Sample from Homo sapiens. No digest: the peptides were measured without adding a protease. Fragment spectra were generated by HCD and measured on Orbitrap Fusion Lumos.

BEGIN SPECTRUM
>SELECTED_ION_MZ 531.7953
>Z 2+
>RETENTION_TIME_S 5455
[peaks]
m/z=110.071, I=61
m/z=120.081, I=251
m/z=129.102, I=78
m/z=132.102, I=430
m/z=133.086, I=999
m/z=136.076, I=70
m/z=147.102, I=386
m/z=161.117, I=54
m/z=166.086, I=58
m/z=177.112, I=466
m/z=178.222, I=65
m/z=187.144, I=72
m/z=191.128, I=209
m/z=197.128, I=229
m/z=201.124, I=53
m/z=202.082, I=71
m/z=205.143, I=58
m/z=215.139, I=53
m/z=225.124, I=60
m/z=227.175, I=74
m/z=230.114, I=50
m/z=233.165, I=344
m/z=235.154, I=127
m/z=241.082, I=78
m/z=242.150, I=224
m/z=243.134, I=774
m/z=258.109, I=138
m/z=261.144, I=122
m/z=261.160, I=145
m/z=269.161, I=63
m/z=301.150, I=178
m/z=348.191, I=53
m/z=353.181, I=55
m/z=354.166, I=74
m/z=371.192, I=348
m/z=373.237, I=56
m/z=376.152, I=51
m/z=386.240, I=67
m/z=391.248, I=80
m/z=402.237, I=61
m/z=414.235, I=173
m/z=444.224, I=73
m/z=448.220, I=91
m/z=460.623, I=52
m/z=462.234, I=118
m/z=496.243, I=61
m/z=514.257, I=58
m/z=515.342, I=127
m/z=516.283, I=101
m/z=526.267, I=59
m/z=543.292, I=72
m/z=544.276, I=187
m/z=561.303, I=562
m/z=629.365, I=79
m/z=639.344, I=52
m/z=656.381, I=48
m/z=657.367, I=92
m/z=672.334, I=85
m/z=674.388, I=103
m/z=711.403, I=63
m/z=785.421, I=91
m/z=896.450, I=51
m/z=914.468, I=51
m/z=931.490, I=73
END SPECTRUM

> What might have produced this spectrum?
FLSNVLQEL, probability 99%

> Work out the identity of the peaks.
120.081 -> F immonium, 132.102 -> y1, 201.124 -> internal LS, 202.082 -> internal SN, 230.114 -> internal QE-CO, 233.165 -> a2, 242.150 -> internal LQ, 243.134 -> y2-H2O, 258.109 -> internal QE, 261.144 -> y2, 261.160 -> b2, 301.150 -> internal SNV, 348.191 -> b3, 371.192 -> y3-H2O, 414.235 -> internal LSNV, 444.224 -> b4-H2O, 462.234 -> b4, 543.292 -> b5-H2O, 544.276 -> b5-NH3, 561.303 -> b5, 656.381 -> b6-H2O, 657.367 -> b6-NH3, 674.388 -> b6, 785.421 -> b7-NH3, 914.468 -> b8-NH3, 931.490 -> b8

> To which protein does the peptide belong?
Dual E2 ubiquitin-conjugating enzyme/E3 ubiquitin-protein ligase BIRC6 (BIRC6, Q9NR09), residues 2095 to 2103.

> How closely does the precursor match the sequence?
By calculation the m/z is 531.7951, which means an error of +0.3 ppm.

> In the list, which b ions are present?
b2, b3, b4, b5, b6 and b8.